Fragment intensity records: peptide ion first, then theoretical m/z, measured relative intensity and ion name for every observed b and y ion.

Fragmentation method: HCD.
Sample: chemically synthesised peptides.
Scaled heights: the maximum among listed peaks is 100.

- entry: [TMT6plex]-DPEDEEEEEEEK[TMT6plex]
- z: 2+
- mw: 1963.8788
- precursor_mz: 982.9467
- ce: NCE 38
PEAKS
345.197:100 <b(1)>, 376.276:26 <y(1)>, 442.250:2 <b(2)>
505.318:16 <y(2)>, 571.292:7 <b(3)>, 634.361:14 <y(3)>
686.319:33 <b(4)>, 763.404:10 <y(4)>, 810.852:1 <y(11) 2+>
815.362:7 <b(5)>, 892.446:9 <y(5)>, 944.405:7 <b(6)>
1021.489:6 <y(6)>, 1073.447:5 <b(7)>, 1150.531:4 <y(7)>
1202.490:4 <b(8)>, 1279.574:7 <y(8)>, 1331.532:3 <b(9)>
1394.601:3 <y(9)>, 1460.575:2 <b(10)>, 1589.618:1 <b(11)>
1620.696:10 <y(11)>
//

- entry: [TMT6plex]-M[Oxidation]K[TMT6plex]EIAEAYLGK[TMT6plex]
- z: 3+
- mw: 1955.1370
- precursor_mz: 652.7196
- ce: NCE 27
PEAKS
433.297:100 <y(2)>, 546.381:50 <y(3)>, 624.357:100 <b(7) 2+>
705.889:50 <b(8) 2+>, 762.431:50 <b(9) 2+>
//

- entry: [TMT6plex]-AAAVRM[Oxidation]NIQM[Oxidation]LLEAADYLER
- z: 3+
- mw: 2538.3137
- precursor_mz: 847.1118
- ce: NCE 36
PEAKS
175.119:59 <y(1)>, 301.207:12 <b(1)>, 304.162:4 <y(2)>
349.729:11 <b(5) 2+>, 372.244:8 <b(2)>, 417.246:7 <y(3)>
423.247:1 <b(6) 2+>, 443.282:11 <b(3)>, 480.268:3 <b(7) 2+>
536.810:3 <b(8) 2+>, 542.350:13 <b(4)>, 580.309:100 <y(4)>
600.840:7 <b(9) 2+>, 674.357:5 <b(10) 2+>, 695.336:7 <y(5)>
730.899:5 <b(11) 2+>, 766.373:11 <y(6)>, 787.441:7 <b(12) 2+>
837.410:32 <y(7)>, 851.963:8 <b(13) 2+>, 887.481:5 <b(14) 2+>
966.453:30 <y(8)>, 980.513:14 <b(16) 2+>, 1072.614:3 <b(8)>
1079.537:28 <y(9)>, 1118.587:3 <b(18) 2+>, 1120.064:5 <y(19) 2+>
1192.621:22 <y(10)>, 1339.656:4 <y(11)>, 1467.715:3 <y(12)>
//

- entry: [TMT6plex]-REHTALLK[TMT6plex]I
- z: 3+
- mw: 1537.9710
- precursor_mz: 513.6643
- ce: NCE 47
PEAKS
132.102:7 <y(1)>, 193.639:17 <b(1) 2+>, 258.161:18 <b(2) 2+>
326.690:28 <b(3) 2+>, 377.214:36 <b(4) 2+>, 386.271:35 <b(1)>
412.732:76 <b(5) 2+>, 469.274:29 <b(6) 2+>, 489.360:100 <y(2)>
515.314:13 <b(2)>, 525.817:8 <b(7) 2+>, 602.444:49 <y(3)>
652.373:7 <b(3)>, 715.528:18 <y(4)>, 753.421:8 <b(4)>
786.565:15 <y(5)>, 824.458:11 <b(5)>, 937.542:11 <b(6)>
//

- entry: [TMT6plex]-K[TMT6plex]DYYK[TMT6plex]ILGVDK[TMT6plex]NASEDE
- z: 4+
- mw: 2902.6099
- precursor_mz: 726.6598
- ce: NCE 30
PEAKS
148.060:16 <y(1)>, 263.087:35 <y(2)>, 294.218:8 <b(1) 2+>
351.731:100 <b(2) 2+>, 392.130:4 <y(3)>, 433.263:9 <b(3) 2+>
462.618:16 <b(5) 3+>, 479.162:6 <y(4)>, 500.313:24 <b(6) 3+>
514.794:6 <b(4) 2+>, 538.007:44 <b(7) 3+>, 557.015:23 <b(8) 3+>
590.037:24 <b(9) 3+>, 628.380:68 <b(10) 3+>, 693.423:6 <b(5) 2+>
747.466:23 <b(11) 3+>, 749.965:10 <b(6) 2+>, 785.480:22 <b(12) 3+>
806.508:13 <b(7) 2+>, 809.159:35 <b(13) 3+>, 835.018:5 <b(8) 2+>
838.170:21 <b(14) 3+>, 881.184:28 <b(15) 3+>, 884.552:4 <b(9) 2+>
919.526:14 <b(16) 3+>, 938.525:4 <y(13) 2+>, 942.066:6 <b(10) 2+>
1020.057:4 <y(14) 2+>, 1021.500:13 <y(7)>, 1101.588:18 <y(15) 2+>
1136.527:5 <y(8)>, 1292.617:7 <y(10)>
//

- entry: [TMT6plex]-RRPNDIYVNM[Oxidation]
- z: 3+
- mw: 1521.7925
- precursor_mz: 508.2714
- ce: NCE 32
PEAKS
166.053:31 <y(1)>, 271.690:1 <b(2) 2+>, 280.096:10 <y(2)>
377.238:2 <b(4) 2+>, 434.751:61 <b(5) 2+>, 491.293:23 <b(6) 2+>
542.372:2 <b(2)>, 572.825:100 <b(7) 2+>, 622.359:46 <b(8) 2+>
679.381:75 <b(9) 2+>, 1144.642:2 <b(7)>
//

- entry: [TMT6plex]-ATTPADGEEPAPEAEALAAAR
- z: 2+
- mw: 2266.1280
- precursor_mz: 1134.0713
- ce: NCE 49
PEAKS
175.119:47 <y(1)>, 246.156:8 <y(2)>, 301.207:100 <b(1)>
317.193:8 <y(3)>, 388.230:9 <y(4)>, 402.255:60 <b(2)>
501.314:5 <y(5)>, 503.303:32 <b(3)>, 572.352:20 <y(6)>
671.393:7 <b(5)>, 701.394:3 <y(7)>, 772.431:12 <y(8)>
786.419:18 <b(6)>, 843.441:7 <b(7)>, 901.474:2 <y(9)>
972.484:8 <b(8)>, 998.527:6 <y(10)>, 1069.564:2 <y(11)>
1101.526:6 <b(9)>, 1166.616:8 <y(12)>, 1198.579:1 <b(10)>
1295.659:1 <y(13)>, 1481.723:2 <y(15)>
//

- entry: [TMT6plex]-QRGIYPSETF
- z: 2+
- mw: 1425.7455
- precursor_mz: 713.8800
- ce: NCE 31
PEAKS
166.086:28 <y(1)>, 267.134:33 <y(2)>, 358.229:3 <b(1)>
424.253:26 <b(5) 2+>, 472.779:15 <b(6) 2+>, 514.330:8 <b(2)>
516.295:21 <b(7) 2+>, 580.261:27 <y(5)>, 580.817:100 <b(8) 2+>
631.341:63 <b(9) 2+>, 684.435:16 <b(4)>, 743.325:8 <y(6)>
847.499:51 <b(5)>, 1031.583:14 <b(7)>, 1069.531:7 <y(9)>
1160.626:34 <b(8)>, 1261.674:6 <b(9)>
//

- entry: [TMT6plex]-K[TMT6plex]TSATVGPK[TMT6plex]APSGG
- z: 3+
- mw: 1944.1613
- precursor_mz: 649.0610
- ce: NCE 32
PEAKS
294.218:8 <b(1) 2+>, 317.146:29 <y(4)>, 344.742:4 <b(2) 2+>
388.183:8 <y(5)>, 388.258:21 <b(3) 2+>, 421.750:17 <y(7) 2+>
423.776:33 <b(4) 2+>, 450.261:29 <y(8) 2+>, 474.300:100 <b(5) 2+>
552.345:62 <b(7) 2+>, 587.428:8 <b(1)>, 779.500:21 <b(9) 2+>
815.019:25 <b(10) 2+>, 842.493:25 <y(7)>, 899.515:58 <y(8)>
947.593:12 <b(5)>, 998.583:8 <y(9)>, 1046.661:12 <b(6)>
1103.682:8 <b(7)>
//

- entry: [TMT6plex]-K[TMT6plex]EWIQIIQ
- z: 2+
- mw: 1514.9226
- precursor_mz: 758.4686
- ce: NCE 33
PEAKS
147.076:11 <y(1)>, 260.160:11 <y(2)>, 508.321:13 <b(4) 2+>
572.350:98 <b(5) 2+>, 587.428:2 <b(1)>, 614.387:1 <y(5)>
628.892:100 <b(6) 2+>, 685.434:54 <b(7) 2+>, 716.471:3 <b(2)>
902.550:4 <b(3)>, 1015.634:5 <b(4)>, 1143.693:9 <b(5)>
1256.777:7 <b(6)>, 1369.861:2 <b(7)>
//

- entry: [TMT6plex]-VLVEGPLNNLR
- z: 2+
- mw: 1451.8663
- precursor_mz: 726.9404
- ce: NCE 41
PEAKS
175.119:56 <y(1)>, 288.203:13 <y(2)>, 329.239:100 <b(1)>
402.246:10 <y(3)>, 442.323:85 <b(2)>, 516.289:7 <y(4)>
541.391:50 <b(3)>, 629.373:2 <y(5)>, 670.434:38 <b(4)>
726.426:16 <y(6)>, 727.455:96 <b(5)>, 783.447:85 <y(7)>
824.508:4 <b(6)>, 912.490:26 <y(8)>, 937.592:12 <b(7)>
1011.558:26 <y(9)>, 1051.635:5 <b(8)>, 1124.642:42 <y(10)>
1165.678:4 <b(9)>
//

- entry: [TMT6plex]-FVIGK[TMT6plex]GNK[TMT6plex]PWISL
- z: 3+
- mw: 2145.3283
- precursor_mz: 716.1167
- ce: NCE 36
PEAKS
132.102:4 <y(1)>, 219.134:20 <y(2)>, 332.218:2 <y(3)>
377.239:100 <b(1)>, 476.307:87 <b(2)>, 502.339:54 <b(5) 2+>
530.850:7 <b(6) 2+>, 587.871:26 <b(7) 2+>, 589.391:46 <b(3)>
615.350:30 <y(5)>, 646.413:11 <b(4)>, 750.969:9 <y(9) 2+>
766.500:37 <b(8) 2+>, 779.479:35 <y(10) 2+>, 815.026:9 <b(9) 2+>
836.022:30 <y(11) 2+>, 885.556:46 <y(12) 2+>, 908.066:11 <b(10) 2+>
972.608:11 <y(6)>, 1086.651:4 <y(7)>, 1143.672:11 <y(8)>
1174.735:4 <b(7)>
//